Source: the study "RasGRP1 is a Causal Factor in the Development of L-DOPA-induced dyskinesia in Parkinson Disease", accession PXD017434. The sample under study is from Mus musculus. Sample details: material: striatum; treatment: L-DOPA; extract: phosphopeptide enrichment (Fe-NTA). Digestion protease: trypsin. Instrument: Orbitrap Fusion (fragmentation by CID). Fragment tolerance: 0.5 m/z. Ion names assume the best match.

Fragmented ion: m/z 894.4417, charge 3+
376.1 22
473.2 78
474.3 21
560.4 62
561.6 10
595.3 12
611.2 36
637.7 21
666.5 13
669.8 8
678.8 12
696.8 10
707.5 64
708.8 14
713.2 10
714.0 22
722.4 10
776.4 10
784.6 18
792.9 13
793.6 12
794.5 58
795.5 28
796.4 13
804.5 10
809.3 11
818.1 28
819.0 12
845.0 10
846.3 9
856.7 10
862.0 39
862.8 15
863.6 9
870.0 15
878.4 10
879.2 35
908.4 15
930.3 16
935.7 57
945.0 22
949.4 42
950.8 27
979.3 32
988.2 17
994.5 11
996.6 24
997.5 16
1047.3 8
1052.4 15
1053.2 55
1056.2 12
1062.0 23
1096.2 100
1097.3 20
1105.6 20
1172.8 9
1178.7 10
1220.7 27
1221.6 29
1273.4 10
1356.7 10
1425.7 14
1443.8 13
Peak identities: 473.2 -> y2; 560.4 -> y3; 707.5 -> y4; 794.5 -> y5; 994.5 -> y7; 1220.7 -> y9; 611.2 -> y9(2+); 818.1 -> y13(2+); 908.4 -> y14(2+); 666.5 -> b4; 988.2 -> b16(2+); 776.4 -> y5-H2O; 949.4 -> b7-H3PO4; 678.8 -> b10-H2O(2+); 722.4 -> b11-H2O(2+); 879.2 -> b14-H2O(2+); 935.7 -> b15-H2O(2+); 1096.2 -> b18-H2O(2+); 1056.2 -> b18-H3PO4(2+) or y17-H2O(2+); 862.0 -> parent-H3PO4(3+); 474.3 -> y2 iso1; 561.6 -> y3 iso1
Rank 1: (tmt)-HEGLAET(ph)PETSPESLSFSPK(tmt) [uncertain, 50%]; alternatively (tmt)-HEGLAETPETS(ph)PESLSFSPK(tmt) [uncertain, 45%]; alternatively (tmt)-HEGLAETPET(ph)SPESLSFSPK(tmt) [outside chance, 5%]
These differ only in where the modification sits.
From protein: Ankyrin-2 (Ank2, Q8C8R3)
Organism: Mus musculus
Neutral mass: 2680.303 Da